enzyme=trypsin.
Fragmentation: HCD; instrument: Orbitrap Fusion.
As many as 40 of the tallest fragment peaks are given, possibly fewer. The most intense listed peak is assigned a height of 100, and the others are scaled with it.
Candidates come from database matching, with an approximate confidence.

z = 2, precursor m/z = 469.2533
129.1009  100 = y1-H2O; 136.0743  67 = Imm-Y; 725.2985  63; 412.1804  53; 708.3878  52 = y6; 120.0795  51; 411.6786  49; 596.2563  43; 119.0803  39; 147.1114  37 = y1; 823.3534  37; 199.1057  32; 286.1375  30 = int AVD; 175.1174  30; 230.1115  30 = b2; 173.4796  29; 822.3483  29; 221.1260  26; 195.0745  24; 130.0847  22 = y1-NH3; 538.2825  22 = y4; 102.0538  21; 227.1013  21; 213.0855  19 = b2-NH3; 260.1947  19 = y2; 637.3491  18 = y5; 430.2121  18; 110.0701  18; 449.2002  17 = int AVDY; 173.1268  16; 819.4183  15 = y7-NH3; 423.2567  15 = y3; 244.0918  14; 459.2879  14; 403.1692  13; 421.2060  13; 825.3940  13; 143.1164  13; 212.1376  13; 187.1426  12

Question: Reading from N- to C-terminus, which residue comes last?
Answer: Lysine, symbol K.

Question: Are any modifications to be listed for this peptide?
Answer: Negative.

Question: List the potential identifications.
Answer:
- TQAVDYIK: 99%

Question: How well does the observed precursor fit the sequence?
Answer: Calculated m/z: 469.2531; error: +0.4 ppm.